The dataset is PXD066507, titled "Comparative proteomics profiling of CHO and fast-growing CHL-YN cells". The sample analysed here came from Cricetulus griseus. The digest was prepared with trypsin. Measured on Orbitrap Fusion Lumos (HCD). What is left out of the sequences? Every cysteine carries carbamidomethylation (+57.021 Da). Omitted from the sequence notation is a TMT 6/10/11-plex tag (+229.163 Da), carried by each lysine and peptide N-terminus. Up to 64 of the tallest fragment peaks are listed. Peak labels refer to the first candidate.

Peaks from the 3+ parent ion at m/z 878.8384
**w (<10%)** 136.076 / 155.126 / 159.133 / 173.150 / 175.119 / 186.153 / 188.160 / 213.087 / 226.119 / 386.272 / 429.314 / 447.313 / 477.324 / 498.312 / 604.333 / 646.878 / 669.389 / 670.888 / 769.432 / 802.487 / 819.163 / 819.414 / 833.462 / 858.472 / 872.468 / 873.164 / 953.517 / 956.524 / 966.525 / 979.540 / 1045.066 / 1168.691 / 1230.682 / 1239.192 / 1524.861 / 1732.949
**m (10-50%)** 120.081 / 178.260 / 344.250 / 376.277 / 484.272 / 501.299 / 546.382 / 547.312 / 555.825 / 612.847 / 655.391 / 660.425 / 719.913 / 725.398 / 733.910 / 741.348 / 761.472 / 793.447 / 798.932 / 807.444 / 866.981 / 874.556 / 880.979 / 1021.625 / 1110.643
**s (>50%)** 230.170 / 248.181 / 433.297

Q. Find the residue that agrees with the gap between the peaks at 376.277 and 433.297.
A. The spacing of 57.020 matches glycine (G), whose residue mass is 57.021.

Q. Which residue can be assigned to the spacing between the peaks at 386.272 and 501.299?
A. The observed gap, 115.027, agrees with the residue mass of aspartate (D), 115.027.

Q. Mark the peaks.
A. 120.081 [imm(F)] | 230.170 [cleaved tag] | 376.277 [y1] | 386.272 [b1] | 433.297 [y2] | 484.272 [b2-NH3] | 498.312 [b4(2+)] | 501.299 [b2] | 546.382 [y3] | 547.312 [b5-NH3(2+)] | 555.825 [b5(2+)] | 604.333 [b6-NH3(2+)] | 612.847 [b6(2+)] | 660.425 [y4] | 669.389 [b7(2+)] | 725.398 [b8-NH3(2+)] | 733.910 [b8(2+)] | 761.472 [y5] | 798.932 [b9-NH3(2+)] | 807.444 [b9(2+)] | 872.468 [b10-NH3(2+)] | 873.164 [p-NH3(3+)] | 874.556 [y6] | 880.979 [b10(2+)] | 979.540 [b12-NH3(2+)] | 1021.625 [y7] | 1045.066 [b13(2+)] | 1110.643 [b5] | 1168.691 [y8] | 1524.861 [y11]

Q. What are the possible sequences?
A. RDHKDNLEFFLTNLGK (prob. 99%)